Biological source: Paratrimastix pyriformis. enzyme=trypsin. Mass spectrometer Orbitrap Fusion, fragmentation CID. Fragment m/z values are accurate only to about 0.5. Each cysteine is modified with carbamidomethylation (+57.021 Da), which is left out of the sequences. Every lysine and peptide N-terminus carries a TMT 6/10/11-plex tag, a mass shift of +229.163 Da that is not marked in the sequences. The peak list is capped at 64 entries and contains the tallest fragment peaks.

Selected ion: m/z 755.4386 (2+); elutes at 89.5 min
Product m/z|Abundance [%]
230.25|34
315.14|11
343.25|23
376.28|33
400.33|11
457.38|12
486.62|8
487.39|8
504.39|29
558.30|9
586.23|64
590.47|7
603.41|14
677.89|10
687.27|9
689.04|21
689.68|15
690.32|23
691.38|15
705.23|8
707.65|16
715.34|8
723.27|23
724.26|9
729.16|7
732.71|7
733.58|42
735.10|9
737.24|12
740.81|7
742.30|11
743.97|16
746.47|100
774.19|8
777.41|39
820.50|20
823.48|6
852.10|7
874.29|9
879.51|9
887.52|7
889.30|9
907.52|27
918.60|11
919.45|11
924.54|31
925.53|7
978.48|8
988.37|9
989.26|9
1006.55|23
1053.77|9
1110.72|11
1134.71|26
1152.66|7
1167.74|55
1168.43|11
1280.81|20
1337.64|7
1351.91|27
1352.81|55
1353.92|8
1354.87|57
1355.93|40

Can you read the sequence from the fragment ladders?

Precursor (2+) at m/z 755.4386: neutral mass 1508.863 Da.

y series (read from the C-terminus; start 19.018, water plus a proton):
y1 376.28: +357.26 = K(+229.16)
y2 504.39: +128.11 = Q
y3 603.41: +99.02 = V
y4 690.32: +86.91 = S
y5 777.41: +87.09 = S
y6 924.54: +147.13 = F
y7 1053.77: +129.23 = E
y8 1110.72: +56.95 = G
y9 1167.74: +57.02 = G
Delta mass, final y ion to intact peptide (MH+): 342.13 = L/I with the terminal +229.16

The b-ion series, read from the N-terminus, with a start of 1.007 (one proton):
b1 343.25: +342.24 = L/I with the terminal +229.16
b2 400.33: +57.08 = G
b3 457.38: +57.05 = G
b4 586.23: +128.85 = E
b5 733.58: +147.35 = F
b6 820.50: +86.92 = S
b7 907.52: +87.02 = S
b8 1006.55: +99.03 = V
b9 1134.71: +128.16 = Q
Mass difference, last b ion to MH+ minus H2O: 357.15 = K(+229.16)

The match is the peptide LGGEFSSVQK. Its calculated mass is 1508.860 Da. Caveat: nothing in these steps tells L from I.

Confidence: very strong, 99%
Fragment annotation:
y1 +K	376.28
y2 +Q	504.39
y3 +V	603.41
y4 +S	690.32
y5 +S	777.41
y6 +F	924.54
y7 +E	1053.77
y8 +G	1110.72
y9 +G	1167.74
b1 +L	343.25
b2 +G	400.33
b3 +G	457.38
b4 +E	586.23
b5 +F	733.58
b6 +S	820.50
b7 +S	907.52
b8 +V	1006.55
b9 +Q	1134.71
y2-NH3	487.39
b5-H2O	715.34
a1	315.14
a4	558.30
a7	879.51
a8	978.48
p-H2O^2+	746.47
y6 M+1	925.53